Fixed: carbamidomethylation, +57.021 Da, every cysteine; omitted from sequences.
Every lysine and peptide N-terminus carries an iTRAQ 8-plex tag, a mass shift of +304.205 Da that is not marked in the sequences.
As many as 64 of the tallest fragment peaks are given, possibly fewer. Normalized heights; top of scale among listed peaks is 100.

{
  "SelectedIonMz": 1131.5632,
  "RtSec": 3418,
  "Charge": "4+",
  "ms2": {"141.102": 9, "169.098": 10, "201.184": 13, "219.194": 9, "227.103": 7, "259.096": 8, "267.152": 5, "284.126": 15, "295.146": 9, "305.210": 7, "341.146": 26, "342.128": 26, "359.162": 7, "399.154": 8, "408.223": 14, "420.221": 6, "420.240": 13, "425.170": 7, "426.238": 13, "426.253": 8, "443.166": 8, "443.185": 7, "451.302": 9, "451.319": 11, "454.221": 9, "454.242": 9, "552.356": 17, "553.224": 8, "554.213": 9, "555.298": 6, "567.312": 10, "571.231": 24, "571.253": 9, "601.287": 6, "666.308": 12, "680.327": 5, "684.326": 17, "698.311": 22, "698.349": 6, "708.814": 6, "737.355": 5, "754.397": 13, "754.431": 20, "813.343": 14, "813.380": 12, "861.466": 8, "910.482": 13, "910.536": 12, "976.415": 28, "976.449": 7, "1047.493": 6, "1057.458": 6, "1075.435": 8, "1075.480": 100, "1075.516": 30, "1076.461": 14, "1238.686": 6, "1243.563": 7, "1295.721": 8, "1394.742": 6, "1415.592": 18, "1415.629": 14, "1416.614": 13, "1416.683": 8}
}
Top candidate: DYN(+0.98)DYVPADGIIFFIAPEDTQIPAGSIGGGTLGVSDTK
Match confidence: 85%
Alternative assignments: another sequence or form, 15%
Modifications: deamidation on N3 | Precursor error: -14.5 ppm | Matched intensity: 46% | Bonds covered: 11 of 37 | From protein: Legume lectin domain-containing protein (Ahy_A09g041436, A0A445BCS4) | Organism: Arachis hypogaea | Precursor neutral mass: 4522.224 Da | Residues whose order the peaks leave open: Y2-D4, P7-A8, D9-G10, I11-I27, G29-V34, S35-D36
Ions assigned: {"internal PAD": 284.126, "whole tag": 305.210, "internal PADG": 341.146, "internal PED": 342.128, "b1": 420.240, "y1": 451.319, "y2": 552.356, "a2": 555.298, "internal PADGII": 567.312, "internal PEDTQ": 571.231, "b3-18": 680.327, "y4": 754.431, "b4": 813.343, "b5": 976.415, "a6": 1047.493, "b6-18": 1057.458, "b6": 1075.480, "y10": 1238.686, "b8": 1243.563, "y11": 1295.721, "b10": 1415.629}

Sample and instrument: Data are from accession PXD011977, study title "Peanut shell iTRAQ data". Biological source: Arachis hypogaea. Sample details: run type: fraction series; material: shell; extract: high-pH reversed-phase peptide fraction; itraq channels: mixed treatment conditions. The protease here was trypsin. Acquisition instrument: TripleTOF 5600.